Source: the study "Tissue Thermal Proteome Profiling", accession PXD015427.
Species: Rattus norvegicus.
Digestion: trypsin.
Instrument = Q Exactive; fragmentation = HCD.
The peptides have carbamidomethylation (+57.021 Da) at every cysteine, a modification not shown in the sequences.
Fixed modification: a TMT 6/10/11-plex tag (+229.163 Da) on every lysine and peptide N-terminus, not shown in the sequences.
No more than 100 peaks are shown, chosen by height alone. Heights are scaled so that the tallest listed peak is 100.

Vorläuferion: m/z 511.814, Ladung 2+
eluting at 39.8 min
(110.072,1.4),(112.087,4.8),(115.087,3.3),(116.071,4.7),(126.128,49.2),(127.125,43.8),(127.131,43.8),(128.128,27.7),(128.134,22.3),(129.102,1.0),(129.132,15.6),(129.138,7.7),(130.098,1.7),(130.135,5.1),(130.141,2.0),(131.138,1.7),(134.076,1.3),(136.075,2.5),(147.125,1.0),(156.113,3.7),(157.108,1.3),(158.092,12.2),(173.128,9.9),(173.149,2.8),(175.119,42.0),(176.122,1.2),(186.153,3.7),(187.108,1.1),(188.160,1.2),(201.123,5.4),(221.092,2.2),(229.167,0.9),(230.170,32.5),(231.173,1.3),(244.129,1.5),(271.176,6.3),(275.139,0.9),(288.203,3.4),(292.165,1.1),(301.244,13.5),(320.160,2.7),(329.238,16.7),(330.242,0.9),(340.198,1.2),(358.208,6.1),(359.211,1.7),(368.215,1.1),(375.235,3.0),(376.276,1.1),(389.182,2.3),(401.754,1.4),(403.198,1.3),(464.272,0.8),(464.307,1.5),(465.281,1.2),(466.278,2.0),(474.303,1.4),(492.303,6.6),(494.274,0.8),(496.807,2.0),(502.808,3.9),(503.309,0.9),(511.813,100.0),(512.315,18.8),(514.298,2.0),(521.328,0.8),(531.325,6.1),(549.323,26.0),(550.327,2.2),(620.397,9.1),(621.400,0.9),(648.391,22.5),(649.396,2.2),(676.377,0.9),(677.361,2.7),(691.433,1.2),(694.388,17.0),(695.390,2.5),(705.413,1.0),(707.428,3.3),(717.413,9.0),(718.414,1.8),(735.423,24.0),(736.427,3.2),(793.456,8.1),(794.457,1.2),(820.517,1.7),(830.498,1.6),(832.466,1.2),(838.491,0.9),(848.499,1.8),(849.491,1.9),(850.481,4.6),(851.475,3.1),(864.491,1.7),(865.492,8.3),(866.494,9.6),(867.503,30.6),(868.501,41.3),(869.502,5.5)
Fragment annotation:
ion	m/z
y1 +R	175.119
y2 +L	288.203
y3 +S	375.235
y4 +V	474.303
y5 +G	531.325
y6 +Y	694.388
b1 +V	329.238
b2 +Y	492.303
b3 +G	549.323
b4 +V	648.391
b5 +S	735.423
b6 +L	848.499
y1-H2O	157.108
y1-NH3	158.092
y2-NH3	271.176
y3-NH3	358.208
y5-NH3	514.298
y6-H2O	676.377
y6-NH3	677.361
b5-H2O	717.413
b6-H2O	830.498
a1	301.244
a2	464.307
a3	521.328
a4	620.397
a5	707.428
a6	820.517
parent-H2O^2+	502.808
parent^2+	511.813
int. SL-CO	173.128
int. VS	187.108
int. SL	201.123
int. YG	221.092
int. GVS	244.129
int. YGV	320.160
imm. R-NH3	112.087
imm. Y	136.075
cleaved tag	230.170
reporter	126.128
reporter	127.125
reporter	127.131
reporter	128.128
reporter	128.134
reporter	129.132
reporter	129.138
reporter	130.135
reporter	130.141
reporter	131.138
y1 iso1	176.122
cleaved tag iso1	231.173
b1 iso1	330.242
y3-NH3 iso1	359.211
parent-H2O^2+ iso1	503.309
parent^2+ iso1	512.315
b3 iso1	550.327
a4 iso1	621.400
b4 iso1	649.396
y6 iso1	695.390
b5-H2O iso1	718.414
b5 iso1	736.427
Candidate: VYGVSLR (confidence 99%)
Formula: C44[13C]4H80N11[15N]O12
Matched intensity: 80%
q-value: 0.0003
Stretches of unproven order: none